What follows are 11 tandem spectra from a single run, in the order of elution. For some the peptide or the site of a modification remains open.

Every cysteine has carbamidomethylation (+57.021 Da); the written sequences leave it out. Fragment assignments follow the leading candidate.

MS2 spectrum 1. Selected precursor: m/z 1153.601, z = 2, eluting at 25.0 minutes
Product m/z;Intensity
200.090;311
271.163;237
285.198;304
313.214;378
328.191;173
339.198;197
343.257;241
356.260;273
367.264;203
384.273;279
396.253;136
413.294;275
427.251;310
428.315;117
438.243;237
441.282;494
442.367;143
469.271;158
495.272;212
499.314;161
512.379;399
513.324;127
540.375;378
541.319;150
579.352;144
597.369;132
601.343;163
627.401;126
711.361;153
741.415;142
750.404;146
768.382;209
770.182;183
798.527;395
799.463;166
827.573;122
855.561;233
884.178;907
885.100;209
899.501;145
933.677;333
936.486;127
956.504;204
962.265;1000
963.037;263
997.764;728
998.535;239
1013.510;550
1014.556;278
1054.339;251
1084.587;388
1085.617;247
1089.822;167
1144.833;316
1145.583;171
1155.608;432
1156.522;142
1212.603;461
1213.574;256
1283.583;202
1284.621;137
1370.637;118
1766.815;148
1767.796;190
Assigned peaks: y(6) = 627.40, y(10) = 899.50, y(13) +AGG = 1084.59, y(14) +A = 1155.61, b(13) = 936.49, b(11)-H2O = 750.40
Sequence: AGALAGVGGGGPASAGAAGGTGGGGARPVK
Estimated probability: 60%
Not ruled out: something unlisted [40%]

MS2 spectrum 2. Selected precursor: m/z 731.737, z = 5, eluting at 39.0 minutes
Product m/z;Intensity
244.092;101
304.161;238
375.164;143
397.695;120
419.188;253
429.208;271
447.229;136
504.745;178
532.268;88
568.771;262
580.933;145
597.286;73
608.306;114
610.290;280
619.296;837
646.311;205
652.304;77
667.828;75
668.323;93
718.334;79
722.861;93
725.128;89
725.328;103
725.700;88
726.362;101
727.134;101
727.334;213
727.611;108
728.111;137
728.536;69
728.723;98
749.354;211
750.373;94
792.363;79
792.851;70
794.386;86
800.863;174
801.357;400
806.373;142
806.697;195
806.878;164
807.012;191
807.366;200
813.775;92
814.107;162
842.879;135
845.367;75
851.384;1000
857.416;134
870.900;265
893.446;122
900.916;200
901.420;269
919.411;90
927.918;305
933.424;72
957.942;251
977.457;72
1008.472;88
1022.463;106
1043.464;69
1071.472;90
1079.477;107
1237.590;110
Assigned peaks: y(2) +ER = 304.16, y(3) +D = 419.19, y(4) +L = 532.27, y(5) +N = 646.31, y(7) +PN = 857.42, y(7)(2+) = 429.21, y(9) +GE = 1043.46, y(12)(2+) +WHS = 727.33, y(13)(2+) +F = 800.86, y(14)(2+) +T = 851.38, y(15)(2+) +V = 900.92, y(16)(2+) +N = 957.94, y(17)(2+) +E = 1022.46, y(18)(2+) +N = 1079.48, y(20)(3+) +PY = 806.70, b(4) = 608.31, b(5) +W = 794.39, b(5)(2+) = 397.70, b(6) +V = 893.45, b(6)(2+) = 447.23, b(7) +D = 1008.47, b(7)(2+) = 504.75, b(8)(2+) +Q = 568.77, b(9) +T = 1237.59, b(9)(2+) = 619.30, b(10)(2+) +P = 667.83, b(11)(2+) +Y = 749.35, b(12)(2+) +N = 806.37, b(13)(2+) +E = 870.90, b(13)(3+) = 580.93, b(14)(2+) +N = 927.92, b(15)(2+) +V = 977.46, b(22)(3+) = 933.42, y(12)-H2O(2+) = 718.33, y(13)-NH3(2+) = 792.36, y(14)-NH3(2+) = 842.88, b(9)-H2O(2+) = 610.29, b(14)-NH3(2+) = 919.41, internal DQ = 244.09, internal PYN = 375.16, b(10)(2+) isotope = 668.32, b(12)(2+) isotope = 806.88, y(15)(2+) isotope = 901.42
Sequence: RHWQWVDQTPYNENVTFWHSGEPNNLDER
Estimated probability: 99%
Molecular formula: C163H224N48O50
Bonds covered: 20 of 28
Order not shown by the fragments: R1-Q4, W18-S20, G21-E22, P23-N24, E28-R29

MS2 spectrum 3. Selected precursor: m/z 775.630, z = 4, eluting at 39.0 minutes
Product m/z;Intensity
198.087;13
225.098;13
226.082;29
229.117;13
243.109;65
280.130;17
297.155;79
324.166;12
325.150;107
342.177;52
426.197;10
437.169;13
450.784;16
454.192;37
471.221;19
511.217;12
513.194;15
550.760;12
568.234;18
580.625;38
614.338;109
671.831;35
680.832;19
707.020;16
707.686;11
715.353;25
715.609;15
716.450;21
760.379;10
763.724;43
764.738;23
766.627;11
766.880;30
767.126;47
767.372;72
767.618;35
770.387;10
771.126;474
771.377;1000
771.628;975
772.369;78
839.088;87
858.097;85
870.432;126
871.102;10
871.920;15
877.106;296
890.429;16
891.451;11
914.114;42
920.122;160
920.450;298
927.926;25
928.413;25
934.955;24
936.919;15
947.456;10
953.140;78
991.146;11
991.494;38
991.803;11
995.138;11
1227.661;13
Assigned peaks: y(11) = 1227.66, y(11)(2+) = 614.34, y(16)(2+) = 870.43, y(16)(3+) = 580.63, y(17)(2+) +E = 934.96, y(18)(2+) +L = 991.49, y(19)(3+) +H = 707.02, y(21)(3+) +GL = 763.72, y(23)(3+) +PE = 839.09, y(24)(3+) +G = 858.10, y(25)(3+) +G = 877.11, y(26)(3+) +E = 920.12, y(27)(3+) +V = 953.14, y(28)(3+) +N = 991.15, b(2) +QN = 243.11, b(3) +V = 342.18, b(4) +E = 471.22, b(13)(2+) = 680.83, b(18)(2+) = 936.92, b(27)(3+) = 947.46, b(2)-H2O = 225.10, b(2)-NH3 = 226.08, b(3)-H2O = 324.17, b(3)-NH3 = 325.15, b(4)-NH3 = 454.19, b(5)-NH3 = 511.22, b(6)-NH3 = 568.23, b(11)-H2O(2+) = 550.76, b(13)-H2O(2+) = 671.83, b(18)-H2O(2+) = 927.93, b(18)-NH3(2+) = 928.41, parent-H2O(4+) = 771.13, parent-NH3(4+) = 771.38, internal VE = 229.12, internal PGNED = 513.19, parent-NH3(4+) isotope = 771.63, y(26)(3+) isotope = 920.45
Sequence: QNVEGGPEGLHLEPGNEDRPDDALQTALK
Estimated probability: 90%
Molecular formula: C130H207N39O49
Bonds covered: 13 of 28
Order not shown by the fragments: P7-E8, G9-L10, P14-D18, R19-A27, L28-K29

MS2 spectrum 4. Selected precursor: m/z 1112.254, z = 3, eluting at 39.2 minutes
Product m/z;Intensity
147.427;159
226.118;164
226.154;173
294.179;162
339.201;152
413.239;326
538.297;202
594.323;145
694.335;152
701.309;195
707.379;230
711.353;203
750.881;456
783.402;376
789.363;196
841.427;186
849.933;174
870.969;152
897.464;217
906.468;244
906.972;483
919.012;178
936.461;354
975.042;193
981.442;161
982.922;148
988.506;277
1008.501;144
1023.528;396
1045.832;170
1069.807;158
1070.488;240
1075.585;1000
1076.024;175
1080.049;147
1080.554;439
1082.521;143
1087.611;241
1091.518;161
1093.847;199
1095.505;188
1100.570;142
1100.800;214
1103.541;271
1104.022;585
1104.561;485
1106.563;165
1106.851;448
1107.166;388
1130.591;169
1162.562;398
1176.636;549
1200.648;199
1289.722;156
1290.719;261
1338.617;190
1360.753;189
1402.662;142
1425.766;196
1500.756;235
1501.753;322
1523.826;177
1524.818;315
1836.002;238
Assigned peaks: y(9) = 1075.59, y(9)(2+) = 538.30, y(10) +T = 1176.64, y(11) +I = 1289.72, y(12) +A = 1360.75, y(13) +Y = 1523.83, b(6) = 711.35, b(8) +PQ = 936.46, b(10) +PE = 1162.56, b(12)(2+) +PQ = 694.34, b(13) +L = 1500.76, b(13)(2+) = 750.88, b(15)(2+) +PT = 849.93, b(16)(2+) +I = 906.47, b(18)(2+) +YA = 1023.53, b(19)(2+) +I = 1080.05, b(20)(2+) +T = 1130.59, b(15)-NH3(2+) = 841.43, b(16)-H2O(2+) = 897.46, parent-NH3(3+) = 1106.56, internal PQL = 339.20, internal ITPT = 413.24, b(16)(2+) isotope = 906.97, b(13) isotope = 1501.75, y(13) isotope = 1524.82
Sequence: NQSRPQPQPEPQLPTIYAITPTYSRPVQK
Estimated probability: 90%
Molecular formula: C149H236N42O45
Bonds covered: 11 of 28
Order not shown by the fragments: N1-Q6, P7-Q8, P9-E10, P11-Q12, P14-T15, P21-K29

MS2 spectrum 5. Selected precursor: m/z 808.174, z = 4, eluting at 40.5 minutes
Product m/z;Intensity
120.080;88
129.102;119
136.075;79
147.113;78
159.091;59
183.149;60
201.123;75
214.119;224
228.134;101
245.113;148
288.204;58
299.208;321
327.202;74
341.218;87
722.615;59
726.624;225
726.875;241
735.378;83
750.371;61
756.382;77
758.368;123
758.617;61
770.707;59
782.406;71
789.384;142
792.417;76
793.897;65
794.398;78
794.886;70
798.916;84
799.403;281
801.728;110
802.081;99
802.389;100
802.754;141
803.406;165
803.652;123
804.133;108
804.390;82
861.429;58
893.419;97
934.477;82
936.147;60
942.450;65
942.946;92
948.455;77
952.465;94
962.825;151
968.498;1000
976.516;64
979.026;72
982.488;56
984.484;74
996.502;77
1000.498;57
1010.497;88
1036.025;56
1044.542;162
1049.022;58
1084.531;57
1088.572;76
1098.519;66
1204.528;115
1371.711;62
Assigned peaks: y(1) +K = 147.11, y(18)(2+) = 1036.03, y(25)(3+) = 936.15, y(26)(3+) +P = 968.50, b(3) +VGG = 214.12, b(4) +L = 327.20, a(2) = 129.10, a(4) = 299.21, internal GGL = 228.13, imm F = 120.08, imm W = 159.09
Sequence: VGGLPGNVSQHLDFGSSLEQPQGHWIIKTK
Estimated probability: 60%
Not ruled out: something unlisted [40%]

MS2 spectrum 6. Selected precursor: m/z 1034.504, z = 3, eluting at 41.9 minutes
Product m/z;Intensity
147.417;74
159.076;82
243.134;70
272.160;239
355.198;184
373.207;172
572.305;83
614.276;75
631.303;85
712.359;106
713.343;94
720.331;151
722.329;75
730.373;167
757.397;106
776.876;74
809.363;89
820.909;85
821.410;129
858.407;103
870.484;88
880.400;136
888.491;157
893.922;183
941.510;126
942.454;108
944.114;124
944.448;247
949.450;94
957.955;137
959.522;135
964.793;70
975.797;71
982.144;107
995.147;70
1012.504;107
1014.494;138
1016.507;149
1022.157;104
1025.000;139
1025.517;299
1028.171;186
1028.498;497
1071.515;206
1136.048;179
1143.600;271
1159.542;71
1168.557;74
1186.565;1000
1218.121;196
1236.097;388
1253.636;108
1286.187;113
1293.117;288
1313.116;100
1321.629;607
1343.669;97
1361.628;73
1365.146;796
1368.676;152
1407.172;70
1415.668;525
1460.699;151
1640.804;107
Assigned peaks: y(7) = 722.33, y(8) +S = 809.36, y(9) +A = 880.40, y(14)(2+) = 720.33, y(15)(2+) +I = 776.88, y(16)(2+) +Y = 858.41, y(17)(2+) +A = 893.92, y(18)(2+) +Q = 957.96, y(19)(2+) +L = 1014.49, y(20)(2+) +N = 1071.52, y(21)(2+) +E = 1136.05, y(22)(2+) +T = 1186.57, y(23)(2+) +V = 1236.10, y(24)(2+) +N = 1293.12, y(25)(2+) +G = 1321.63, y(26)(2+) +S = 1365.15, y(27)(2+) +T = 1415.67, y(27)(3+) = 944.11, b(2) +TG = 159.08, b(3) +L = 272.16, b(4) +T = 373.21, b(7) +SGN = 631.30, b(8) +V = 730.37, y(25)-NH3(2+) = 1313.12, b(4)-H2O = 355.20, b(7)-NH3 = 614.28, b(8)-H2O = 712.36, b(8)-NH3 = 713.34, b(10)-H2O = 942.45, b(14)-H2O = 1368.68, parent-H2O(3+) = 1028.50, y(27)(3+) isotope = 944.45
Sequence: TGLTSGNVTENLQAYIDKSTQASSGENSTK
Estimated probability: 99%
Molecular formula: C127H209N37O53
Bonds covered: 18 of 29
Order not shown by the fragments: T1-G2, D17-Q21, S24-K30

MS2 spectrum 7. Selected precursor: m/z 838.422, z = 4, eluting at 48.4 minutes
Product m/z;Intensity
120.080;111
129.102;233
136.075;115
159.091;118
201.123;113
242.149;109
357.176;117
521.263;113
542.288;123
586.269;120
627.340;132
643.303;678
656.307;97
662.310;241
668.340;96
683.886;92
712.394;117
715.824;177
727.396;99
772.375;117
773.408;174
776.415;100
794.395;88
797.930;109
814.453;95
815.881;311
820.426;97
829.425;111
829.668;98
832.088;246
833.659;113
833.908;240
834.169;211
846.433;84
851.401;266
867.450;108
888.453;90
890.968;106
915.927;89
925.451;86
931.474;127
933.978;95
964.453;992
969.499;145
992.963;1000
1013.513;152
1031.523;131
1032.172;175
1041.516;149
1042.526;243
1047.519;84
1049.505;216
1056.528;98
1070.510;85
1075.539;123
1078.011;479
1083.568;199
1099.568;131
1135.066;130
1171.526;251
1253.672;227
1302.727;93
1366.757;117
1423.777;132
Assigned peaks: y(9) = 1171.53, y(9)(2+) = 586.27, y(12)(2+) +STA = 715.82, y(13)(2+) +L = 772.38, y(14)(2+) +S = 815.88, y(15)(2+) +A = 851.40, y(16)(2+) +E = 915.93, y(17)(2+) +P = 964.45, y(17)(3+) = 643.30, y(18)(2+) +G = 992.96, y(18)(3+) = 662.31, y(19)(2+) +L = 1049.51, y(20)(2+) +G = 1078.01, b(6) = 727.40, b(9) +LQD = 1083.57, b(9)(2+) = 542.29, b(11) +LG = 1253.67, b(11)(2+) = 627.34, b(12) +L = 1366.76, b(12)(2+) = 683.89, b(13) +G = 1423.78, b(13)(2+) = 712.39, y(1)-H2O = 129.10, parent-NH3(4+) = 834.17, internal SL = 201.12, internal LQ = 242.15, internal QEV = 357.18, imm W = 159.09
Sequence: EKLQEVLQDLGLGPEASLSTAPSCHQQTWK
Estimated probability: 90%
Molecular formula: C145H232N40O49S
Bonds covered: 12 of 29
Order not shown by the fragments: E1-V6, L7-D9, S19-A21, P22-K30

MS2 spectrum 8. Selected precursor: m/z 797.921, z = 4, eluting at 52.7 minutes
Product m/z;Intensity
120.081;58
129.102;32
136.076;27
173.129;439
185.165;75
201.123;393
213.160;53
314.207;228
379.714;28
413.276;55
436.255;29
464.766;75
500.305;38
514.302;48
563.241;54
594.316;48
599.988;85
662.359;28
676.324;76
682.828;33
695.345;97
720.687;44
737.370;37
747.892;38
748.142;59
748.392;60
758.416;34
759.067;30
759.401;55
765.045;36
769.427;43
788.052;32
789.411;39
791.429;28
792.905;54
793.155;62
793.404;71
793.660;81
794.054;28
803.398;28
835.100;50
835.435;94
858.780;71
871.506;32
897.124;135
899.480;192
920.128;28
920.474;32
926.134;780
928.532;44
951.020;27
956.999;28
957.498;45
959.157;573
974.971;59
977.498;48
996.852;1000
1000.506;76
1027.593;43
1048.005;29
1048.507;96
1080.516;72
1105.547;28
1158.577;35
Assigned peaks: y(12)(2+) = 682.83, y(14)(2+) +QI = 803.40, y(20)(3+) = 759.07, y(22)(3+) +ID = 835.10, y(23)(3+) +A = 858.78, y(24)(3+) +D = 897.12, y(25)(3+) +S = 926.13, y(26)(3+) +V = 959.16, y(27)(3+) +L = 996.85, y(27)(4+) = 747.89, b(2) +TV = 201.12, b(3) +L = 314.21, b(4) +V = 413.28, b(5) +S = 500.31, a(2) = 173.13, parent-NH3(4+) = 793.66, internal VL-CO = 185.17, internal VL = 213.16, imm Y = 136.08, y(27)(4+) isotope = 748.14, y(27)(4+) 2nd isotope = 748.39, y(20)(3+) isotope = 759.40, y(22)(3+) isotope = 835.44
Sequence: TVLVSDAIDEGRLTLQILSARPSDDGQYR
Estimated probability: 90%
Molecular formula: C136H226N40O48
Bonds covered: 9 of 28
Order not shown by the fragments: T1-V2, I8-D9, E10-L15, Q16-I17, L18-R29

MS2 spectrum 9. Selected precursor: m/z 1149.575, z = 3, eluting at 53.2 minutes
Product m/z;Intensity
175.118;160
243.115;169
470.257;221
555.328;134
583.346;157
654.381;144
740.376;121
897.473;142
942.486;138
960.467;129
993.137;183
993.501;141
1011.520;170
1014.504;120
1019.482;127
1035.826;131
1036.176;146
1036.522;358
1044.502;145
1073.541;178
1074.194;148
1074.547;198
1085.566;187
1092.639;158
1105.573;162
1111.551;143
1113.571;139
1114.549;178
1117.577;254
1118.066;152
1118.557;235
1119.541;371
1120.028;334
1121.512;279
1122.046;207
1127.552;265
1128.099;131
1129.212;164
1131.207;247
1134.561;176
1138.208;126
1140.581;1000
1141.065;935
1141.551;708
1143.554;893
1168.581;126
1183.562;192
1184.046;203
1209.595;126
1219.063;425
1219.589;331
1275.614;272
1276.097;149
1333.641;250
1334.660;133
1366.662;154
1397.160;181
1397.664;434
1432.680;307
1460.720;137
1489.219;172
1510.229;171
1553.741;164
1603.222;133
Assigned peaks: y(1) +R = 175.12, y(15)(2+) = 942.49, y(18)(2+) +GCH = 1119.54, y(19)(2+) +Q = 1183.56, y(20)(2+) +A = 1219.06, y(21)(2+) +I = 1275.61, y(23)(2+) +QD = 1397.16, y(24)(2+) +A = 1432.68, y(25)(2+) +L = 1489.22, b(4) = 470.26, b(5) +L = 583.35, b(6) +A = 654.38, b(8) +QD = 897.47, parent-H2O(3+) = 1143.55, y(23)(2+) isotope = 1397.66
Sequence: DLLQLAQDIAQGCHYLEENHFIHRDIAAR
Estimated probability: 90%
Molecular formula: C150H232N46O46S
Bonds covered: 9 of 28
Order not shown by the fragments: D1-Q4, Q7-D8, G12-H14, Y15-A28

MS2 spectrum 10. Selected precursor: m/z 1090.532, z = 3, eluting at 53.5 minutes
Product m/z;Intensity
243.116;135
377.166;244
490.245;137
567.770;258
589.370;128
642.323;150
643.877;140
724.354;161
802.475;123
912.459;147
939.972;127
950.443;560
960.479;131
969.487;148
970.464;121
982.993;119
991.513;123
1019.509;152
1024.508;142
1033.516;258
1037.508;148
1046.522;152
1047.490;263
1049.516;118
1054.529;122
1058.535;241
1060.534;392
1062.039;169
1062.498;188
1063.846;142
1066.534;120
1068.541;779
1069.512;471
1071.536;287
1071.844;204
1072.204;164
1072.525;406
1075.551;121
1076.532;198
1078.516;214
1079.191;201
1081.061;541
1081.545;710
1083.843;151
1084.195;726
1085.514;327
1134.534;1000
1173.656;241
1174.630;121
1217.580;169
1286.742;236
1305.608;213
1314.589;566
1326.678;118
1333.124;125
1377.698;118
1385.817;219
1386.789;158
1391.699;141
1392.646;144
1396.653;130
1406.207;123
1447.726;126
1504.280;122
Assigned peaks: y(3) +DDK = 377.17, y(4) +L = 490.25, y(6) +SF = 724.35, y(8) +PE = 950.44, y(10) +PS = 1134.53, y(10)(2+) = 567.77, y(12) +GN = 1305.61, y(13) +S = 1392.65, b(5) = 589.37, b(7) +NV = 802.48, b(11) = 1173.66, b(12) +I = 1286.74, b(12)(2+) = 643.88, b(13) +V = 1385.82, b(18)(2+) = 982.99, b(20)(2+) +GN = 1068.54
Sequence: KFISINVGNSLIVFDDDSGNPSPESFLDDK
Estimated probability: 90%
Molecular formula: C145H221N35O51
Bonds covered: 12 of 29
Order not shown by the fragments: K1-I5, N6-V7, G8-L11, F14-D17, G19-N20, P21-S22, P23-E24, S25-F26, D28-K30

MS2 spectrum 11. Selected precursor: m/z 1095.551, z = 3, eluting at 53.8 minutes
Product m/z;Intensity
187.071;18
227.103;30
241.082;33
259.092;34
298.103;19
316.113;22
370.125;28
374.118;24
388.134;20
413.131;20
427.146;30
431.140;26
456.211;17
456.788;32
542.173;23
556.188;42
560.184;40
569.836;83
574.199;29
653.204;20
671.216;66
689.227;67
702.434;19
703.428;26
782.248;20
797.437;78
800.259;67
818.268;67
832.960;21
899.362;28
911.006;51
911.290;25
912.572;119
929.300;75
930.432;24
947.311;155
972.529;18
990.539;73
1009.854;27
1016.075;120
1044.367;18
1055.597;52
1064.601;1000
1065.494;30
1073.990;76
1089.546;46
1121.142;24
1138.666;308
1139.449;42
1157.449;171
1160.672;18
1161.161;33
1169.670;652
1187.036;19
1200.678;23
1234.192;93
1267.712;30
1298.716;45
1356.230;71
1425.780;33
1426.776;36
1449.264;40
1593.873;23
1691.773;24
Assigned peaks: y(6) = 702.43, y(8) +PI = 912.57, y(8)(2+) = 456.79, y(10) +PE = 1138.67, y(10)(2+) = 569.84, y(11) +E = 1267.71, y(13) +GT = 1425.78, y(15) +PA = 1593.87, y(15)(2+) = 797.44, y(16)(2+) +A = 832.96, y(17)(2+) +R = 911.01, y(19)(2+) +PL = 1016.08, y(20)(2+) +P = 1064.60, y(21)(2+) +L = 1121.14, y(22)(2+) +P = 1169.67, y(23)(2+) +E = 1234.19, y(24)(2+) +E = 1298.72, y(25)(2+) +D = 1356.23, y(27)(2+) +GE = 1449.26, b(2) +EE = 259.09, b(3) +E = 388.13, b(5) +GE = 574.20, b(6) +D = 689.23, b(7) +E = 818.27, b(8) +E = 947.31, b(9) +P = 1044.37, b(10) +L = 1157.45, b(15) = 1691.77, b(17)(2+) +PA = 930.43, b(20)(2+) +GTE = 1073.99, b(22)(2+) +PE = 1187.04, y(20)-H2O(2+) = 1055.60, y(22)-H2O(2+) = 1160.67, y(22)-NH3(2+) = 1161.16, b(2)-H2O = 241.08, b(3)-H2O = 370.13, b(4)-H2O = 427.15, b(5)-H2O = 556.19, b(6)-H2O = 671.22, b(7)-H2O = 800.26, b(8)-H2O = 929.30, b(10)-H2O = 1139.45, parent-H2O(3+) = 1089.55, internal EG = 187.07, internal EP = 227.10, internal EEG-H2O = 298.10, internal EEG = 316.11, internal EDE = 374.12, internal EGED = 431.14, internal PAGTE = 456.21, y(13) isotope = 1426.78
Sequence: EEEGEDEEPLPPLRAPAGTEPEPIAMLVLR
Estimated probability: 99%
Molecular formula: C143H230N36O50S
Bonds covered: 17 of 29
Order not shown by the fragments: G4-E5, P12-L13, P16-A17, G18-T19, P21-E22, P23-I24, A25-R30

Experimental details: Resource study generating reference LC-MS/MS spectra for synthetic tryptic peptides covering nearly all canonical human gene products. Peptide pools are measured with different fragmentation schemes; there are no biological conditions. Sample details: run type: standard. MS2 fragmentation method: HCD. No biological sample was used; the peptides were synthesised.